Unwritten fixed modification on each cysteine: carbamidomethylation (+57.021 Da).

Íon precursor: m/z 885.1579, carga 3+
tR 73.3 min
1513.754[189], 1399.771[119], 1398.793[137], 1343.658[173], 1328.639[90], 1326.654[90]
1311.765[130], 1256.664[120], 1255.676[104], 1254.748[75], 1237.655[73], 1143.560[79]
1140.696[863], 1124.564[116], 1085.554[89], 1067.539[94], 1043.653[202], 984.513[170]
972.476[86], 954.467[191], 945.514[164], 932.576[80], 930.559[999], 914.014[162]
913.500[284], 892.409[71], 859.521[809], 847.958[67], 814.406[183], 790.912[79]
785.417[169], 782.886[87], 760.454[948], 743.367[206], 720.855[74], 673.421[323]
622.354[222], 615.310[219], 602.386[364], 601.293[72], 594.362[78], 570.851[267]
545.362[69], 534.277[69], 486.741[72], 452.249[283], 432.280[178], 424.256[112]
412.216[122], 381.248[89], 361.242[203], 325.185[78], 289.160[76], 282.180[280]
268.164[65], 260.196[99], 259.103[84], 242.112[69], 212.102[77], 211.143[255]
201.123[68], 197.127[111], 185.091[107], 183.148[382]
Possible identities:
1) VAPSGPIYQAGTLSGNPLAVSAGLATLK 99%
PTMs: none | Formula: C119H197N31O37 | Precursor mass error: +1.2 ppm | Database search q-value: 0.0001 | Order not fixed by the main ion series: V1-P3, S4-G5, P6-I7, Q9-A10, G11-L13, L27-K28
Interpreted peaks: {"183.148": "int(PI-CO)", "185.091": "int(PS)", "201.123": "int(LS)", "211.143": "int(PI)", "212.102": "int(NP)", "242.112": "int(PSG)", "259.103": "int(SGN)", "260.196": "y2", "268.164": "b3", "282.180": "int(PLA)", "325.185": "int(NPL)", "361.242": "y3", "381.248": "int(PLAV)", "412.216": "b5", "432.280": "y4", "452.249": "int(PSGPI)", "545.362": "y5", "570.851": "y12 2+", "594.362": "a7", "602.386": "y6", "615.310": "int(PSGPIY)", "622.354": "b7", "673.421": "y7", "760.454": "y8", "785.417": "b8", "859.521": "y9", "930.559": "y10", "984.513": "b10", "1043.653": "y11", "1124.564": "b12-H2O", "1140.696": "y12", "1237.655": "b13-H2O", "1254.748": "y13", "1255.676": "b13", "1311.765": "y14", "1398.793": "y15", "1513.754": "b16"}

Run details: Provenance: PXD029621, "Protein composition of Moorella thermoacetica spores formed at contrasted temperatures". Sample source (organism): Moorella thermoacetica ATCC 39073. Experimental condition: strain: ATCC 39073; material: spores; treatment: sporulation at 55 °C; medium: meat liver agar; extract: total spore protein extract. Proteins were digested with trypsin. Spectra were acquired by HCD fragmentation; the instrument was Exactive Plus.